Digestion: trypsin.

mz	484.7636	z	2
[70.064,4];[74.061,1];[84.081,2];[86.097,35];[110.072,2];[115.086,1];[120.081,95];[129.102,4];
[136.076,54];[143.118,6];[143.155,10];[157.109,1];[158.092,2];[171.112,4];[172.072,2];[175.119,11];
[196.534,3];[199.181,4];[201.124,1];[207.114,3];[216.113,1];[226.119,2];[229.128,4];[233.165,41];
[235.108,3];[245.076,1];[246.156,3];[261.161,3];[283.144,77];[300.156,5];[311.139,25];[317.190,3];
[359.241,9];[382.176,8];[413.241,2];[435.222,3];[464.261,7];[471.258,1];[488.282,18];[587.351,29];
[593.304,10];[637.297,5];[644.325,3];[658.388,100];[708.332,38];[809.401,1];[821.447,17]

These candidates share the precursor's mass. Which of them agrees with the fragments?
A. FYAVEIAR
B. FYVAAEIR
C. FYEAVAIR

Best fit: A
Looking at matched b and y ions, we get 9 for A, 5 for B and 5 for C.

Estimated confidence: 0.99
Explained peaks:
ion	m/z
y6	658.39
imm. F	120.08
a2	283.14
imm. Y	136.08
imm. L/I	86.10
y5	587.35
b2	311.14
y4	488.28
y7	821.45
y1	175.12
y3	359.24
b3	382.18
int AV-CO	143.12
int AVE	300.16
int AV	171.11
y2-NH3	229.13
y2	246.16
int YA-CO	207.11
int YA	235.11
y1-NH3	158.09
int AVEI	413.24
y1-H2O	157.11
y4-NH3	471.26